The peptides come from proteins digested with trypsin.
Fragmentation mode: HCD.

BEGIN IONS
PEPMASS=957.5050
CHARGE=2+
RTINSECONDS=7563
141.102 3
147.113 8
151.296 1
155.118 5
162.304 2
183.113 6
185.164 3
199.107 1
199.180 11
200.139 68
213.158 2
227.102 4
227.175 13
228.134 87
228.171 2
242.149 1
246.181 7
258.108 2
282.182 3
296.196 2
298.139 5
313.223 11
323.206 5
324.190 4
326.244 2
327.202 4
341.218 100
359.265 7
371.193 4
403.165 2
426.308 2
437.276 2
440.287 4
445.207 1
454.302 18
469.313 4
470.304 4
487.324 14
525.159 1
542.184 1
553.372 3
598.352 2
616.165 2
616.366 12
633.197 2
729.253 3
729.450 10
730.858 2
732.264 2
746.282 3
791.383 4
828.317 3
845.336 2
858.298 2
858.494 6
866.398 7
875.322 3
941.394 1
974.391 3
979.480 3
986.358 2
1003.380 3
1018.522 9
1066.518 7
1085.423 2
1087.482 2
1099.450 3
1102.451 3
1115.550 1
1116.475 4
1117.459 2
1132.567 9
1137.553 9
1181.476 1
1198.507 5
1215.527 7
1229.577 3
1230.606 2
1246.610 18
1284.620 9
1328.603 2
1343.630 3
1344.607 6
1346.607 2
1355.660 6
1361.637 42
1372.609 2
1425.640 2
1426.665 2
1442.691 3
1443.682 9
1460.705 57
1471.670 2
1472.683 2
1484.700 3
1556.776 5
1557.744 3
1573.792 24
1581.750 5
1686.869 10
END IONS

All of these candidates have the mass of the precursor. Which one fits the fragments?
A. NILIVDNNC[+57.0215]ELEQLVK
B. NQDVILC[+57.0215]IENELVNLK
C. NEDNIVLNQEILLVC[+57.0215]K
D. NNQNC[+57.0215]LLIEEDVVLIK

A, which is NILIVDNNC[+57.0215]ELEQLVK. The b and y ion matches total 19 for A, 2 for B, 1 for C and 1 for D.

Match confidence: 99%
Labelled peaks:
147.113  y1
185.164  int. IV-CO
199.180  int. IL-CO
200.139  a2
213.158  int. IV
227.175  int. IL
228.134  b2
228.171  y2-H2O
242.149  int. QL
246.181  y2
258.108  int. EQ
313.223  a3
323.206  b3-H2O
324.190  b3-NH3
326.244  int. LIV
341.218  b3
359.265  y3
371.193  int. LEQ
403.165  int. C[+57.0215]EL
426.308  a4
437.276  b4-NH3
454.302  b4
469.313  y4-H2O
487.324  y4
553.372  b5
598.352  y5-H2O
616.366  y5
729.450  y6
730.858  y12^2+
858.494  y7
1018.522  y8
1132.567  y9
1229.577  y10-NH3
1246.610  y10
1343.630  y11-H2O
1344.607  y11-NH3
1361.637  y11
1442.691  y12-H2O
1443.682  y12-NH3
1460.705  y12
1556.776  y13-NH3
1573.792  y13
1686.869  y14